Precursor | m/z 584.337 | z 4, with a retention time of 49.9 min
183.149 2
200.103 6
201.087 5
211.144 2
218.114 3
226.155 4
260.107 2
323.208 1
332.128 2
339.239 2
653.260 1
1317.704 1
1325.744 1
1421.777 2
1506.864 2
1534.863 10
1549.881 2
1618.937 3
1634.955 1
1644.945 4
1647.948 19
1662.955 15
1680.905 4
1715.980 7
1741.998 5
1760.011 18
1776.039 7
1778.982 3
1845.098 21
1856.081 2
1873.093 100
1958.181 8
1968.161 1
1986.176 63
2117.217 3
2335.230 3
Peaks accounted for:
y2	218.114
b2	211.144
b3	339.239
b15	1662.955
b16	1760.011
b17	1873.093
b18	1986.176
b19	2117.217
y2-H2O	200.103
y2-NH3	201.087
y3-NH3	332.128
b15-H2O	1644.945
b16-H2O	1741.998
b17-NH3	1856.081
b18-H2O	1968.161
a2	183.149
a15	1634.955
a17	1845.098
a18	1958.181
int(PK)	226.155
int(MQ)	260.107
int(PKP)	323.208
Putative IDs:
* LPKPPKPVSKMRMATPLLMQA (90%)
Modifications: none | Monoisotopic mass: 2333.3150 Da | Matched intensity: 81% | Bonds covered: 7 of 20 | Residues the ladder does not order: L1-P2, P4-T15, Q20-A21

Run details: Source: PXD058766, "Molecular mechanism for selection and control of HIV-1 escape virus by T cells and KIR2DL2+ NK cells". Organisms in this study: Homo sapiens and Human immunodeficiency virus 1. The sample: strain: CD4.221-C*12:02; material: B lymphoblastoid cells; treatment: HIV-1 NL4-3 PolV472A infection; genotype: virus Pol V472A mutant; time: 3 days post infection; extract: HLA class I peptides (W6/32 immunoprecipitation); fraction: even fraction pool. No protease was used to prepare these peptides. Measured on Q Exactive HF.